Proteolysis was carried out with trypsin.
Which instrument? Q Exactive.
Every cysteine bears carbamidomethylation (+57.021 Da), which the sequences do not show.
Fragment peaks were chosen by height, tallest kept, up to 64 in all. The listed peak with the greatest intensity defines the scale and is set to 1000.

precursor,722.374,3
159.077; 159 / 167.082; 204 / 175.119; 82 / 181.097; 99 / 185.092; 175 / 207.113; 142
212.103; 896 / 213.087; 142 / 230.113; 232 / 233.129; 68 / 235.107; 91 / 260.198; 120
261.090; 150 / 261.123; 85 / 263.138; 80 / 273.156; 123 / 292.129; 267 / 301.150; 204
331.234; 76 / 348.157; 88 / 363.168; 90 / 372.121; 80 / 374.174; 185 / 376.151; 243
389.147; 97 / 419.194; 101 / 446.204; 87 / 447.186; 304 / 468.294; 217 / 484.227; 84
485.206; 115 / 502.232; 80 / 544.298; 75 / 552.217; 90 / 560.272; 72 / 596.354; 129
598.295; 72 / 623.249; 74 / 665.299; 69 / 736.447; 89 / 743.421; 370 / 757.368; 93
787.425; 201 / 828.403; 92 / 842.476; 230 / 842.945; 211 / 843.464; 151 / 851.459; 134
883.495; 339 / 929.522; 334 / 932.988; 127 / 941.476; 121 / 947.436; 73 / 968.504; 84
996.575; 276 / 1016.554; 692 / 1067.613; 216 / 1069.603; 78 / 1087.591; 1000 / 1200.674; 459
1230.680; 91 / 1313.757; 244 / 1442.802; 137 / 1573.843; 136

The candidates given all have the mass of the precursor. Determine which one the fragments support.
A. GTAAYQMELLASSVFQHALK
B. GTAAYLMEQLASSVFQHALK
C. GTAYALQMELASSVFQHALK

Answer: A
The b and y ions that match come to 20 for A, 17 for B and 15 for C.

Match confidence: 99%
Peak annotations:
ion	m/z
b2	159.077
int(AY-28)	207.113
b3-18	212.103
b3	230.113
int(AY)	235.107
y2	260.198
int(ME)	261.090
a4	273.156
int(YQ)	292.129
b4	301.150
y3	331.234
int(AYQ)	363.168
int(MEL)	374.174
int(QME)	389.147
b5-18	446.204
y4	468.294
int(FQHA)	484.227
int(QMEL)	502.232
y10^2	544.298
int(YQME)	552.217
y5	596.354
y6	743.421
y14^2	787.425
y15-17^2	842.945
y15^2	851.459
y8	929.522
y16^2	932.988
b9-18	947.436
y17^2	968.504
y9	1016.554
y10	1087.591
y11	1200.674
y12	1313.757
y13	1442.802
y14	1573.843